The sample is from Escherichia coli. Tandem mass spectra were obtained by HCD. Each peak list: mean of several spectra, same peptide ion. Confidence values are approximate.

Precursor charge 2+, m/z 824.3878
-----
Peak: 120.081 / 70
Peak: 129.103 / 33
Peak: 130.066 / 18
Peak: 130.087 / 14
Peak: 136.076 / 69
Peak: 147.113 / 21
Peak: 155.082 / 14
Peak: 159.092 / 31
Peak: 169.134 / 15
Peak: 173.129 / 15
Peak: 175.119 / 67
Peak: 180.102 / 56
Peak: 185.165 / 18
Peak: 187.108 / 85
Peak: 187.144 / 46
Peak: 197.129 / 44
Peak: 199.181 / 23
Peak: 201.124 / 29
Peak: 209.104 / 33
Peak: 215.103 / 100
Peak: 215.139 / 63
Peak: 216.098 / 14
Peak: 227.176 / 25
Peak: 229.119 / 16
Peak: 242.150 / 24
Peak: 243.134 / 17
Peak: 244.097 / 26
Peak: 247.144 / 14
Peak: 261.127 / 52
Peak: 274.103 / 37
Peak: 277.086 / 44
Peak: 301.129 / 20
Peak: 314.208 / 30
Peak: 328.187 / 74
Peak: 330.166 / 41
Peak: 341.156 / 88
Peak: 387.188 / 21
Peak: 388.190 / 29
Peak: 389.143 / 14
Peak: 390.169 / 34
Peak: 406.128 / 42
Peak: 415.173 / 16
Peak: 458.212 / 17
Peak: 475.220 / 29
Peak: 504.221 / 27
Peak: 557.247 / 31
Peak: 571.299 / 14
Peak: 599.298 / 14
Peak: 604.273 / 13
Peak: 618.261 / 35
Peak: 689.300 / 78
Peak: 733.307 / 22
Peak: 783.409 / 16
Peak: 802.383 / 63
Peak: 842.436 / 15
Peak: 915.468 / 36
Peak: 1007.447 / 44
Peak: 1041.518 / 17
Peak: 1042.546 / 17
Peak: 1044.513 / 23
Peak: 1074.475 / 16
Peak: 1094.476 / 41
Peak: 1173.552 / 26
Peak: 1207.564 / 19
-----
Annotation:
341.156,y3
504.221,y4
618.261,y5
689.300,y6
802.383,y7
915.468,y8
1044.513,y9
1173.552,y10
215.103,b2
328.187,b3
475.220,b4
733.307,b6
187.108,a2
390.169,internal-LM(ox)E
406.128,internal-M(ox)EE
415.173,internal-NYH
136.076,Imm-Y
Candidates:
* DVLM(ox)EEIIANYHAN - confident, 99%
Modifications: oxidation on M4
Elemental formula: C71H110N18O25S
Share of listed intensity explained: 39%
Cleavages seen: 10 of 13
Order not fixed by the main ion series: D1-V2, H12-N14